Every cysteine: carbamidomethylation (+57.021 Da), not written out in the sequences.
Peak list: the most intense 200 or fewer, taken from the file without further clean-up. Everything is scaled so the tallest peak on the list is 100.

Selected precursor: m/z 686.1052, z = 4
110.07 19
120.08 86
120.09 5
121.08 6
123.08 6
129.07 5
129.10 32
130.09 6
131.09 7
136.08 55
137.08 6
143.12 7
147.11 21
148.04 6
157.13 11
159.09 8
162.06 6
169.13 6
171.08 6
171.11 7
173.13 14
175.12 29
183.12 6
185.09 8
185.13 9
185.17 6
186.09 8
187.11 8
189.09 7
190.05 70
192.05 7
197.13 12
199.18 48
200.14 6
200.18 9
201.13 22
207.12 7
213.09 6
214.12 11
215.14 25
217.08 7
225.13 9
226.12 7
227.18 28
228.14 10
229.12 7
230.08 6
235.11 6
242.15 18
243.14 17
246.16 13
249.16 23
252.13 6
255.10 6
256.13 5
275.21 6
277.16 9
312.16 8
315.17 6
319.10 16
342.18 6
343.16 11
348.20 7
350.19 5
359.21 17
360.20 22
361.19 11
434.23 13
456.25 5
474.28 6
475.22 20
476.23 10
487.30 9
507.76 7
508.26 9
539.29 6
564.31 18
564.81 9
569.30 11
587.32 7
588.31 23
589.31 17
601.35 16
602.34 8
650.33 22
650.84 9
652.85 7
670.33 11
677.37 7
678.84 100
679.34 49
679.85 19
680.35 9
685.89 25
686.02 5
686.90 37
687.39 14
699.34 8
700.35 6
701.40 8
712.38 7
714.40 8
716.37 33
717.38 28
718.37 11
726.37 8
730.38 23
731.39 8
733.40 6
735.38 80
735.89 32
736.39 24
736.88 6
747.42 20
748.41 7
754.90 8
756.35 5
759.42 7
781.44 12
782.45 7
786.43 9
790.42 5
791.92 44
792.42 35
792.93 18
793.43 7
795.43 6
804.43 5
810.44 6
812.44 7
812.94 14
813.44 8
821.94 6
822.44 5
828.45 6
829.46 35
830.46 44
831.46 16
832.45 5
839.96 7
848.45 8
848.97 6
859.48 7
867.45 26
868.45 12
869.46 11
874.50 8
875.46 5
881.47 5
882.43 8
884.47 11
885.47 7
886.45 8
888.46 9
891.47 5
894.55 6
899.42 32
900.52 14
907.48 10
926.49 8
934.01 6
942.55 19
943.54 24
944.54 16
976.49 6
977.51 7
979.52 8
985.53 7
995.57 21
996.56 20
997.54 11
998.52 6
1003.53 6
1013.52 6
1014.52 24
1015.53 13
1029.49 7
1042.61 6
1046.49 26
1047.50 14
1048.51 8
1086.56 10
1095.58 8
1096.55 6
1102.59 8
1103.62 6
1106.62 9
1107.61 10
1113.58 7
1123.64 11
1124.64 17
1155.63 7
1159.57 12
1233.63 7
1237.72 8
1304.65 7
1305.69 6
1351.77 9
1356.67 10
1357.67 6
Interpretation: LAQENEVDFILLGGDLFHENKPSR [confident]
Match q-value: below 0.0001; Organism: Homo sapiens; Precursor neutral mass: 2740.392 Da; Order not shown by the fragments: L1-A2, Q3-V7, G14-D15, P22-S23
Peak identities:
* 110.07 = immonium H
* 120.08 = immonium F
* 121.08 = immonium F isotope
* 157.13 = a2
* 175.12 = y1
* 185.13 = b2
* 228.14 = int LGG
* 230.08 = int GGD
* 342.18 = y3-NH3
* 343.16 = int NEV
* 359.21 = y3
* 434.23 = y7++
* 487.30 = y4
* 507.76 = y8++
* 508.26 = y8++ isotope
* 564.31 = y9++
* 564.81 = y9++ isotope
* 601.35 = y5
* 650.33 = y11++
* 650.84 = y11++ isotope
* 670.33 = y12-NH3++
* 678.84 = y12++
* 679.34 = y12++ isotope
* 712.38 = y6-H2O
* 726.37 = y13-H2O++
* 730.38 = y6
* 731.39 = y6 isotope
* 735.38 = y13++
* 735.89 = y13++ isotope
* 736.39 = y13++ 2nd isotope
* 736.88 = y13++ 3rd isotope
* 791.92 = y14++
* 792.42 = y14++ isotope
* 792.93 = y14++ 2nd isotope
* 793.43 = y14++ 3rd isotope
* 839.96 = y15-NH3++
* 867.45 = y7
* 868.45 = y7 isotope
* 869.46 = y7 2nd isotope
* 899.42 = b8
* 979.52 = y17++
* 1014.52 = y8
* 1015.53 = y8 isotope
* 1046.49 = b9
* 1159.57 = b10
* 1356.67 = y12
* 1357.67 = y12 isotope

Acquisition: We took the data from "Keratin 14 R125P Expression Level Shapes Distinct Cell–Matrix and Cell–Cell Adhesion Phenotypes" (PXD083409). The sample was obtained from Homo sapiens. Sample details: material: integrin adhesion complexes from keratinocytes; time: 72 h culture; extract: DTBP-crosslinked integrin adhesion complex isolation, in-gel trypsin digestion. Digestion protease: trypsin. Spectra from Q Exactive HF.